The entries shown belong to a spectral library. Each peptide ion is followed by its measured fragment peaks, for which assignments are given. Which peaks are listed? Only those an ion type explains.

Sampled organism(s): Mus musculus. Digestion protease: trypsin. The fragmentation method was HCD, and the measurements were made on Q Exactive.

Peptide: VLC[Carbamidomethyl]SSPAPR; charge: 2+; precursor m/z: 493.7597
70.066	70	imm P
72.081	73	imm V
86.097	100	imm L/I
112.087	5	imm R-NH3
133.044	41	imm C(cam)
141.103	5	internal-PA-CO
158.092	5	y1-NH3
169.097	5	internal-PA
175.119	30	y1
185.165	75	a2
213.160	25	b2
248.071	9	internal-C[Carbamidomethyl]S
272.170	7	y2
274.122	6	internal-LC[Carbamidomethyl]
335.103	6	internal-C[Carbamidomethyl]SS
387.681	7	y7++
440.261	46	y4
527.294	21	y5
614.322	52	y6
774.353	78	y7
887.446	8	y8
Chance of being right: 99%

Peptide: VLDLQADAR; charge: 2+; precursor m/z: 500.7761
72.082	73	imm V
84.045	13	imm Q-NH3
86.097	100	imm L/I
101.071	5	imm Q
175.119	16	y1
185.165	56	a2
201.124	13	internal-LD-CO
213.159	16	b2
229.118	3	internal-LD
242.150	4	internal-LQ
246.157	27	y2
328.187	17	b3
432.218	6	y4
492.261	5	precursor-NH3++
560.279	17	y5
673.359	14	y6
788.390	55	y7
901.477	4	y8
Chance of being right: 99%